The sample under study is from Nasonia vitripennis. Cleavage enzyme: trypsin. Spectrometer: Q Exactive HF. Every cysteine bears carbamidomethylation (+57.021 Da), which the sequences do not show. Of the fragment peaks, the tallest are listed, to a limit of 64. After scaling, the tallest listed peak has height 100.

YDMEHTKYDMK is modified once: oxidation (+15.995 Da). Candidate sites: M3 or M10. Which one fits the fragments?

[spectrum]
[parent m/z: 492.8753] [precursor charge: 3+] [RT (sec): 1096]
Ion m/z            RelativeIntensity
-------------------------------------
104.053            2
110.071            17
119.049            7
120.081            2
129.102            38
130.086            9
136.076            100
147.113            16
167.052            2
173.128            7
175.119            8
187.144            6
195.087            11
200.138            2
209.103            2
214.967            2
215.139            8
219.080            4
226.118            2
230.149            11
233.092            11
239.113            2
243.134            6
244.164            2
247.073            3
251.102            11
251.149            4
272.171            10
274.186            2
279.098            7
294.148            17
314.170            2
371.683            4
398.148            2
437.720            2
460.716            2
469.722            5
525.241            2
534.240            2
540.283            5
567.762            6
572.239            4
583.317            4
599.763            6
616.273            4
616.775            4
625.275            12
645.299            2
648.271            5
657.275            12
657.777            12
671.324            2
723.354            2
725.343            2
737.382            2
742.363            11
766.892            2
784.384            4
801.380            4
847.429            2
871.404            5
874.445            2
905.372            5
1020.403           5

The answer is M10, corresponding to YDMEHTKYDM[Oxidation]K. Compatible with y2 at 294.148, y7++ at 469.722 and b7 at 905.372: M10. Not compatible: M3.

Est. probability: 0.99
Marked peaks: y1 (147.113) | y2 (294.148) | y4 (572.239) | y6 (801.380) | y7++ (469.722) | y8++ (534.240) | y9++ (599.763) | y10++ (657.275) | b2 (279.098) | b7 (905.372) | y1-H2O (129.102) | y1-NH3 (130.086) | y2-CH4SO (230.149) | y6-CH4SO (737.382) | y7-CH4SO (874.445) | y7-CH4SO++ (437.720) | y7-H2O++ (460.716) | y8-H2O++ (525.241) | y9-CH4SO++ (567.762) | y10-CH4SO++ (625.275) | y10-H2O++ (648.271) | a2 (251.102) | int DM-CO (219.080) | int HT (239.113) | int DM (247.073) | int MEH (398.148) | M immonium (104.053) | H immonium (110.071) | Y immonium (136.076) | y10++ M+1 (657.777)